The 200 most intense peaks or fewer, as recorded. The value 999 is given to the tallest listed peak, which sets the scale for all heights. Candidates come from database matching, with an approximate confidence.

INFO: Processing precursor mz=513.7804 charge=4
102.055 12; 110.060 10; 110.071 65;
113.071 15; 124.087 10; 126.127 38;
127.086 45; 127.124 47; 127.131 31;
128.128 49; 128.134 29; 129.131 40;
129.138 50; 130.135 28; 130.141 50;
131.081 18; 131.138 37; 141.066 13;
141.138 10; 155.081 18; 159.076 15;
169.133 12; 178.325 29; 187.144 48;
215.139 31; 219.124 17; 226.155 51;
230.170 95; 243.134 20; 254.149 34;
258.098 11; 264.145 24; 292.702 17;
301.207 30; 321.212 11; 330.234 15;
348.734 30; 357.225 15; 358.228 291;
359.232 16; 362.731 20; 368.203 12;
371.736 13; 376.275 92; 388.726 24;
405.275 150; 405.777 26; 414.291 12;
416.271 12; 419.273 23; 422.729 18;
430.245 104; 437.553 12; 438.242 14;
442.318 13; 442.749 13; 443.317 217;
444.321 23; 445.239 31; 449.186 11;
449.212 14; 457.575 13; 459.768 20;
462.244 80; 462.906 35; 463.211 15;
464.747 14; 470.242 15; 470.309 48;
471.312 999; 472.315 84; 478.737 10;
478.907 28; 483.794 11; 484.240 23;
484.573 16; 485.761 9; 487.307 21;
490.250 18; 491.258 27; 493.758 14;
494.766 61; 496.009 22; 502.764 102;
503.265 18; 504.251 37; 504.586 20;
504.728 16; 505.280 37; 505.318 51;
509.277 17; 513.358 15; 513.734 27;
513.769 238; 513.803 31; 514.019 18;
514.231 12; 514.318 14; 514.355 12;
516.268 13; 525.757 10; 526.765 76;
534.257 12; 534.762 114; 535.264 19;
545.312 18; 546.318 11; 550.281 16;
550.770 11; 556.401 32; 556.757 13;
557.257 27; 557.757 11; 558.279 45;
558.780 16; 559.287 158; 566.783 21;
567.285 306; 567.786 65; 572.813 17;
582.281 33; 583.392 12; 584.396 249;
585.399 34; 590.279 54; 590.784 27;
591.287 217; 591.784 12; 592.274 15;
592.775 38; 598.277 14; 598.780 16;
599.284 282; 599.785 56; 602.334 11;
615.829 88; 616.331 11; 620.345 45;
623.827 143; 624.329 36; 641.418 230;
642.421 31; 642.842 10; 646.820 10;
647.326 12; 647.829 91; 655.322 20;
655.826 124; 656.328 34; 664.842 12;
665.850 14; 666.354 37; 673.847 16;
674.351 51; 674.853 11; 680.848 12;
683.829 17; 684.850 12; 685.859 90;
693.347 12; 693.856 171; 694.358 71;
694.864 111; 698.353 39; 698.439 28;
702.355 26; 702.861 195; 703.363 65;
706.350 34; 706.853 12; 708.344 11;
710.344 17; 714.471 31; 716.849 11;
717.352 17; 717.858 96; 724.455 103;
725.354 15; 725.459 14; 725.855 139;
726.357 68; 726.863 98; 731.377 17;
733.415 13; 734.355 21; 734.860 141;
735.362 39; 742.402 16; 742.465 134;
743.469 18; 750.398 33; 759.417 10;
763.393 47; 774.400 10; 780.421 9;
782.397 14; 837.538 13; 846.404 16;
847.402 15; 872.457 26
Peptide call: (tmt)-AGLLGTLEEM(diox)RDEK(tmt) - 90%
PTMs: a TMT 6/10/11-plex tag on the N-terminus, dioxidation on M10 and a TMT 6/10/11-plex tag on K14
Formula: C81[13C]8H152N20[15N]2O30S
Calculated monoisotopic mass: 2051.0975 Da
From protein: Myosin-4 (Myh4, Q5SX39)
Position in protein: 771-784
Species: Mus musculus
Neutral mass: 2051.092 Da
Residues whose order the peaks leave open: none
Matched peaks: 102.055 is immonium E; 126.127 is reporter; 127.124 is reporter; 127.131 is reporter; 128.128 is reporter; 128.134 is reporter; 129.131 is reporter; 129.138 is reporter; 130.135 is reporter; 130.141 is reporter; 131.081 is int GT-CO; 131.138 is reporter; 141.066 is int GT-H2O; 159.076 is int GT; 187.144 is int TL-CO; 215.139 is int TL; 230.170 is whole tag; 243.134 is int LE; 301.207 is b1+; 330.234 is a2+; 358.228 is b2+; 359.232 is b2+ isotope; 376.275 is y1+; 388.726 is y4++; 437.553 is y8+++; 443.317 is a3+; 444.321 is a3+ isotope; 470.242 is y5++; 471.312 is b3+; 472.315 is b3+ isotope; 487.307 is y2-H2O+; 505.318 is y2+; 509.277 is p-H2O++++; 525.757 is y6-H2O++; 534.762 is y6++; 535.264 is y6++ isotope; 556.401 is a4+; 584.396 is b4+; 585.399 is b4+ isotope; 590.279 is y7-H2O++; 590.784 is y7-H2O++ isotope; 599.284 is y7++; 599.785 is y7++ isotope; 602.334 is y3-H2O+; 620.345 is y3+; 641.418 is b5+; 642.421 is b5+ isotope; 646.820 is y8-H2O++; 647.326 is y8-H2O++ isotope; 655.826 is y8++; 656.328 is y8++ isotope; 706.350 is y9++; 706.853 is y9++ isotope; 714.471 is a6+; 724.455 is b6-H2O+; 725.459 is b6-H2O+ isotope; 725.855 is y10-H2O++; 726.357 is y10-H2O++ isotope; 726.863 is y10-H2O++ 2nd isotope; 734.860 is y10++; 735.362 is y10++ isotope; 742.465 is b6+; 743.469 is b6+ isotope; 759.417 is y4-NH3+; 774.400 is b12++; 782.397 is y11-H2O++; 837.538 is b7-H2O+

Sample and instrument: The sample originates from Mus musculus. Conditions of this sample: strain: C57BL/6J; material: quadriceps muscle; extract: TiO2 phosphopeptide enrichment (acetyl-lysine flow-through); sex: female; mixed groups: young, aged, aged + Corylin, pooled reference. Digestion protease: trypsin. Acquisition instrument: Orbitrap Fusion Lumos.